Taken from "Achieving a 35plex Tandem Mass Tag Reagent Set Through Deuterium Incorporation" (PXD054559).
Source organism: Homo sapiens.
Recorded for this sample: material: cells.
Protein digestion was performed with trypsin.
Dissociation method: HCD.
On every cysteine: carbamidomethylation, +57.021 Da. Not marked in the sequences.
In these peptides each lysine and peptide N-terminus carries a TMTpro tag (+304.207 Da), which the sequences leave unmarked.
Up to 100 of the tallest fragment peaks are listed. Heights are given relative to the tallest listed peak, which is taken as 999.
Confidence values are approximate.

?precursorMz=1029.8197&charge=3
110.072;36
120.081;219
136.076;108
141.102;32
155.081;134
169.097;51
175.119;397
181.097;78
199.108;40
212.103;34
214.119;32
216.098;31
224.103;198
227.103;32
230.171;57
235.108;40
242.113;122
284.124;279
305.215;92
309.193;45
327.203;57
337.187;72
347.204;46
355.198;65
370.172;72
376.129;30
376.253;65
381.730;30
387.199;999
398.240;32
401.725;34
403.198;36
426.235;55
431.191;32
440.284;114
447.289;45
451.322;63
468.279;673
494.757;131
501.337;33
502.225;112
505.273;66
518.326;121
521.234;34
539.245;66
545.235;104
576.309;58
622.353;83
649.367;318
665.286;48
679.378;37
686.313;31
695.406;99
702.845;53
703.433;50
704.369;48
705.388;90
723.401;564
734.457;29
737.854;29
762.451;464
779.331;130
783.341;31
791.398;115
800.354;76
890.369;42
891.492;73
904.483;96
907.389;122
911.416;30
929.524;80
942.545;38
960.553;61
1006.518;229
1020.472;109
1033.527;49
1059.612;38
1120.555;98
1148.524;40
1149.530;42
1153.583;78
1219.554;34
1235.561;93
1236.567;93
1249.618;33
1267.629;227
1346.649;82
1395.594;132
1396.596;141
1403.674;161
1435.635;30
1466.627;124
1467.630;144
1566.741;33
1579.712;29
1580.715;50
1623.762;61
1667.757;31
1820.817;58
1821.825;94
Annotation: 175.119 -> y1; 387.199 -> y3; 502.225 -> y4; 665.286 -> y5; 779.331 -> y6; 907.389 -> y7; 1020.472 -> y8; 1148.524 -> y9; 1235.561 -> y10; 1395.594 -> y11; 1466.627 -> y12; 1579.712 -> y13; 1820.817 -> y16; 468.279 -> b1; 622.353 -> b3; 723.401 -> b4; 891.492 -> b6; 1006.518 -> b7; 1153.583 -> b8; 1267.629 -> b9; 370.172 -> y3-NH3; 890.369 -> y7-NH3; 705.388 -> b4-H2O; 1249.618 -> b9-H2O; 1403.674 -> b11-H2O; 440.284 -> a1; 695.406 -> a4; 141.102 -> int PA-CO; 155.081 -> int PG; 169.097 -> int PA; 181.097 -> int TP-H2O; 199.108 -> int TP; 212.103 -> int NP; 216.098 -> int SQ; 224.103 -> int PGS-H2O; 242.113 -> int PGS; 284.124 -> int PAD; 355.198 -> int PGSL; 376.129 -> int CSQ; 426.235 -> int PGSLA; 431.191 -> int PADF; 539.245 -> int PGTPAD; 545.235 -> int PADFN; 120.081 -> imm(F); 136.076 -> imm(Y); 305.215 -> intact tag; 1149.530 -> y9 iso1; 1236.567 -> y10 iso1; 1396.596 -> y11 iso1; 1467.630 -> y12 iso1; 1580.715 -> y13 iso1; 1821.825 -> y16 iso1
Best hit: YPGTPADFNPGSLACSQLQNYDPDR
Confidence: 0.99
Runners-up: none
Mods: only the fixed ones | Chemical formula: C128[13C]7H200N34[15N]2O45S | Cleavages seen: 19 of 24 | Protein match: A-kinase anchor protein 9 (AKAP9, Q99996) | Protein's organism: Homo sapiens